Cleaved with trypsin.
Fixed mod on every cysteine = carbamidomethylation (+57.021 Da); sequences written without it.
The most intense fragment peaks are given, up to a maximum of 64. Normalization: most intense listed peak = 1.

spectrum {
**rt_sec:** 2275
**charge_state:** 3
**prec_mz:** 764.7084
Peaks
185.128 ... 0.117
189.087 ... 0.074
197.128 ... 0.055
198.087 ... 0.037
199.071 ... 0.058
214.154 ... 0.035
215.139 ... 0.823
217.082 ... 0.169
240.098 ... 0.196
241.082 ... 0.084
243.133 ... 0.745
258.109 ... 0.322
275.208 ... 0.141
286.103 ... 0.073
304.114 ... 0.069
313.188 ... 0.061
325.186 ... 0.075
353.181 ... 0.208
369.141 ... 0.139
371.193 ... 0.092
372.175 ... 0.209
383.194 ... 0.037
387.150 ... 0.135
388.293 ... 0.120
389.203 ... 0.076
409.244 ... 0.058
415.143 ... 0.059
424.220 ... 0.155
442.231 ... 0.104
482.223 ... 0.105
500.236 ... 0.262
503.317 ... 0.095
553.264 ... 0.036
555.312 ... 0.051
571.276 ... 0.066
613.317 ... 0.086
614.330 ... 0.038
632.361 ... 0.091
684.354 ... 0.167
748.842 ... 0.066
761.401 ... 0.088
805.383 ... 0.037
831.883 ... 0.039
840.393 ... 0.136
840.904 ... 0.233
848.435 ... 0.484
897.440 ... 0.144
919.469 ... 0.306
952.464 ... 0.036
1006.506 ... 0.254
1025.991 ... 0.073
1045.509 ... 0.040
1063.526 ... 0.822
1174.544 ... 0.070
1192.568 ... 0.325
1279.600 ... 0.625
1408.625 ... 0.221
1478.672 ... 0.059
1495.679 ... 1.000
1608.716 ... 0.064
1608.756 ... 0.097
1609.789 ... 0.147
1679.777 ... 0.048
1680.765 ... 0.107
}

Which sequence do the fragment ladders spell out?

Converting the precursor at m/z 764.7084 (3+) to neutral mass gives 2291.103 Da.

y ions in order from the C-terminus, measured from water plus a proton (19.018):
y2 275.208: +256.190 = a mass that would fit K + K
y3 388.293: +113.085 = L/I
y4 503.317: +115.024 = D
y5 632.361: +129.044 = E
y6 761.401: +129.040 = E
y7 848.435: +87.034 = S
y8 919.469: +71.034 = A
y9 1006.506: +87.037 = S
y10 1063.526: +57.020 = G
y11 1192.568: +129.042 = E
y12 1279.600: +87.032 = S
y14 1495.679: +216.079 = a mass that would fit D + T, or E + S
y15 1608.756: +113.077 = L/I
Between the last y ion and the whole peptide (MH+): 683.35 = residues not identified by this step

b ladder, starting at 1.007 for a proton, read from the N-terminus:
b2 243.133: +242.126 = a mass that would fit E + L/I, or K + N
b3 372.175: +129.042 = E
b4 500.236: +128.061 = Q
b5 613.317: +113.081 = L/I
b6 684.354: +71.037 = A

Together the steps give [242.126 Da]EQLAL[216.079 Da]SEGSASEEDL[256.190 Da], with each open stretch written as its mass. Any L could be I.

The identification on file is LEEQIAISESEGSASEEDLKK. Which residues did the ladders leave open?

242.126 = LE (calculated 242.127)
216.079 = SE (calculated 216.075)
256.190 = KK (calculated 256.190)
Its calculated mass is 2291.102 Da, and the precursor gives 2291.103.

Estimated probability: 99%
Annotation:
- internal IA, 185.128
- internal SE-CO, 189.087
- internal SE-H2O, 199.071
- a2, 215.139
- internal SE, 217.082
- internal EQ-H2O, 240.098
- b2, 243.133
- internal EQ, 258.109
- y2, 275.208
- internal SES-H2O, 286.103
- internal SES, 304.114
- internal QIA, 313.188
- internal EQI-H2O, 353.181
- internal EEQ-H2O, 369.141
- internal EQI, 371.193
- b3, 372.175
- internal EEQ, 387.150
- y3, 388.293
- internal EQIA, 442.231
- b4-H2O, 482.223
- b4, 500.236
- y4, 503.317
- b5, 613.317
- y5, 632.361
- b6, 684.354
- y6, 761.401
- y16-NH3++, 831.883
- y16++, 840.393
- y7, 848.435
- y8, 919.469
- y18-NH3++, 952.464
- y9, 1006.506
- y10-H2O, 1045.509
- y10, 1063.526
- y11, 1192.568
- y12, 1279.600
- y14, 1495.679
- y15, 1608.756